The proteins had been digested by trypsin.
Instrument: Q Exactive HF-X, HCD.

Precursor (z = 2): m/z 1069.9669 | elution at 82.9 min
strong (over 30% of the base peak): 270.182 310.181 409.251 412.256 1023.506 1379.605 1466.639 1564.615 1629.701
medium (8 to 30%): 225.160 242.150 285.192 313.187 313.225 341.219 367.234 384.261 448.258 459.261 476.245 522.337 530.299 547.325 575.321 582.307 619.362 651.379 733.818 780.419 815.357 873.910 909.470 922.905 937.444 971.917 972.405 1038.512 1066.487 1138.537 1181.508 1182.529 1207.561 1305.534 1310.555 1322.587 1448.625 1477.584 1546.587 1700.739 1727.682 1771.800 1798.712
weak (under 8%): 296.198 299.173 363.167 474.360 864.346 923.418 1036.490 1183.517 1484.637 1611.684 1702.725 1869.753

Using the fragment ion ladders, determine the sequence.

A neutral mass of 2137.919 Da follows from the precursor at m/z 1069.9669 with charge 2+.

y ladder (C-terminus first), start = water + proton (19.018):
y2 310.181: +291.163 = perhaps K + Y (order unknown)
y3 409.251: +99.070 = V
y4 522.337: +113.086 = L/I
y5 651.379: +129.042 = E
y6 780.419: +129.040 = E
y7 909.470: +129.051 = E
y8 1023.506: +114.036 = N
y9 1138.537: +115.031 = D
y10 1305.534: +166.997 = S(+79.97)
y12 1477.584: +172.050 = perhaps D + G (order unknown)
y13 1564.615: +87.031 = S
y14 1727.682: +163.067 = Y
y15 1798.712: +71.030 = A
y16 1869.753: +71.041 = A
Subtract the last y ion from the whole peptide (MH+): 269.17 = perhaps L/I + R (order unknown)

b series read N-terminus first; origin at a proton (1.007):
b 270.182: +269.175 = perhaps L/I + R (order unknown)
b 341.219: +71.037 = A
b 412.256: +71.037 = A
b 575.321: +163.065 = Y

From these steps alone: (269.175 Da)AAYS(172.050 Da)S[+79.9663]DNEEELV(291.163 Da). I and L are not distinguished.

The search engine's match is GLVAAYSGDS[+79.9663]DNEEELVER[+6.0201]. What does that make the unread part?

269.175 Da is GLV, whose residues add up to 269.174.
172.050 Da is GD, whose residues add up to 172.048.
291.163 Da is ER[+6.0201], whose residues add up to 291.164.
The peptide's calculated mass is 2137.915 Da.

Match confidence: 99%
Fragment annotation:
internal-VAA 242.150
b3 270.182
y2 310.181
a4 313.225
b4 341.219
a5 384.261
y3 409.251
b5 412.256
y4 522.337
a6 547.325
b6 575.321
y5 651.379
y13-H3PO4(2+) 733.818
y6 780.419
y14-H3PO4(2+) 815.357
y14(2+) 864.346
y7 909.470
y8 1023.506
y9 1138.537
y10-H3PO4 1207.561
y10 1305.534
y11-H3PO4 1322.587
y12-H3PO4 1379.605
y13-H3PO4 1466.639
y12 1477.584
y13 1564.615
y14-H3PO4 1629.701
y15-H3PO4 1700.739
y14 1727.682
y15 1798.712
y16 1869.753